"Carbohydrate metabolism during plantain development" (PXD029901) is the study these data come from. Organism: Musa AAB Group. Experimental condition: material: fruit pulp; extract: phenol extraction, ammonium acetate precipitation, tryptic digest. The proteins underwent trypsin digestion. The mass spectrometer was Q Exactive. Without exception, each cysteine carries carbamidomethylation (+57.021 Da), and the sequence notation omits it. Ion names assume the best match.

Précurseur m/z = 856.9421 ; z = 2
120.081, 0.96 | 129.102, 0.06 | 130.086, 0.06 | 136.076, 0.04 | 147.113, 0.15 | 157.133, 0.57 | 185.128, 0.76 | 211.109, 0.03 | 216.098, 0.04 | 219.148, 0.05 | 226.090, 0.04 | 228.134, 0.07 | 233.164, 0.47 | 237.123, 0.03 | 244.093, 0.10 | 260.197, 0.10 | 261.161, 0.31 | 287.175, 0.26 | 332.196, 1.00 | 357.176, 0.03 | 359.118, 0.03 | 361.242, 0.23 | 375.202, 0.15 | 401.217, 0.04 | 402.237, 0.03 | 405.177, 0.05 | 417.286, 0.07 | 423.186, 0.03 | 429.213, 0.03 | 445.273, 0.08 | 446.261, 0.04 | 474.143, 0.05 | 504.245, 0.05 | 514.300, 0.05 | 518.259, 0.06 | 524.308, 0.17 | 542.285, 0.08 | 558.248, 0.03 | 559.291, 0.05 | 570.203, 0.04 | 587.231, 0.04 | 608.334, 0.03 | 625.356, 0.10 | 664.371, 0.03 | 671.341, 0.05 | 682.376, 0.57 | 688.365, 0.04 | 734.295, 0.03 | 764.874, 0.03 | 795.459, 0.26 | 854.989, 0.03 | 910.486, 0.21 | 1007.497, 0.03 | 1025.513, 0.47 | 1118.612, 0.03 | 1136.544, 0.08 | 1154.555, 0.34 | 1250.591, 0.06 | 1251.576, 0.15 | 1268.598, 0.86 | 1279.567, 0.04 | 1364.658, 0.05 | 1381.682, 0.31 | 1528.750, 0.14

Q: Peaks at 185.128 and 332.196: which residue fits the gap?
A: Subtraction gives 147.068, which matches the residue mass of phenylalanine (F) (147.068).

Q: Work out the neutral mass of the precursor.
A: 1711.870 Da [(m/z − 1.00728) × 2].

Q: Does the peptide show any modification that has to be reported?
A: No, nothing to report.

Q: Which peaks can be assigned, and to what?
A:
147.11: y1 +K
260.20: y2 +I
361.24: y3 +T
524.31: y4 +Y
625.36: y5 +T
682.38: y6 +G
795.46: y7 +I
910.49: y8 +D
1025.51: y9 +D
1154.56: y10 +E
1268.60: y11 +N
1381.68: y12 +L
1528.75: y13 +F
764.87: y13++
185.13: b2 +AI
332.20: b3 +F
688.37: b6 +LNE
129.10: y1-H2O
130.09: y1-NH3
608.33: y5-NH3
664.37: y6-H2O
1007.50: y9-H2O
1136.54: y10-H2O
1250.59: y11-H2O
1251.58: y11-NH3
1364.66: y12-NH3
671.34: b6-NH3
157.13: a2
216.10: internal NE-CO
228.13: internal LN
233.16: internal IF-CO
244.09: internal NE
261.16: internal IF
357.18: internal LNE
359.12: internal NED
375.20: internal FLN
423.19: internal GTYT
474.14: internal NEDD
504.25: internal FLNE
120.08: F immonium
136.08: Y immonium

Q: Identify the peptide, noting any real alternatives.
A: AIFLNEDDIGTYTIK (prob. 0.99)

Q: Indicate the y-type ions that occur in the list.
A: y1, y2, y3, y4, y5, y6, y7, y8, y9, y10, y11, y12 and y13.